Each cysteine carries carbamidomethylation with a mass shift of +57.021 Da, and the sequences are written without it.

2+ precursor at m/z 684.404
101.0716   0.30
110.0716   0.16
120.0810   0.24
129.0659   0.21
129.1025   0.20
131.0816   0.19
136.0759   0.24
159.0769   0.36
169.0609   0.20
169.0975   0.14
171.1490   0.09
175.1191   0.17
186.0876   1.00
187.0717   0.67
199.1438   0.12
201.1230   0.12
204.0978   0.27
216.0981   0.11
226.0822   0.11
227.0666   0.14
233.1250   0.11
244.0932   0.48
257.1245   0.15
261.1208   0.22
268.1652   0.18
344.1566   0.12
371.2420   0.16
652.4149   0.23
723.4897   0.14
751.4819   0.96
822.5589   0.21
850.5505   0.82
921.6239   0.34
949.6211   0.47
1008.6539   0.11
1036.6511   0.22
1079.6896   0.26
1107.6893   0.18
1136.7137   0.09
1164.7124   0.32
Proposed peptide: TLRPALVVVSAGQG [99%]
Modifications: none | Bonds covered: 8 of 13 | Protein match: Protein GrpE (grpE, Q7WGI2) | Species: Bordetella bronchiseptica | Neutral mass: 1366.793 Da | Stretches of unproven order: T1-R3, P4-L6, Q13-G14
Peak assignments:
imm Q 101.0716
int(AG) 129.0659
int(SA-CO) 131.0816
int(SA) 159.0769
int(PA) 169.0975
int(VV-CO) 171.1490
y2-H2O 186.0876
y2-NH3 187.0717
int(VV) 199.1438
y2 204.0978
int(SAG) 216.0981
y3-NH3 244.0932
int(AGQ) 257.1245
y3 261.1208
int(SAGQ) 344.1566
b3 371.2420
b6 652.4149
a7 723.4897
b7 751.4819
a8 822.5589
b8 850.5505
a9 921.6239
b9 949.6211
a10 1008.6539
b10 1036.6511
a11 1079.6896
b11 1107.6893
a12 1136.7137
b12 1164.7124

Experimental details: The specimen is from Bordetella bronchiseptica. The sample: material: cells; medium: Stainer-Scholte medium. Digestion protease: trypsin. Acquired on Q Exactive.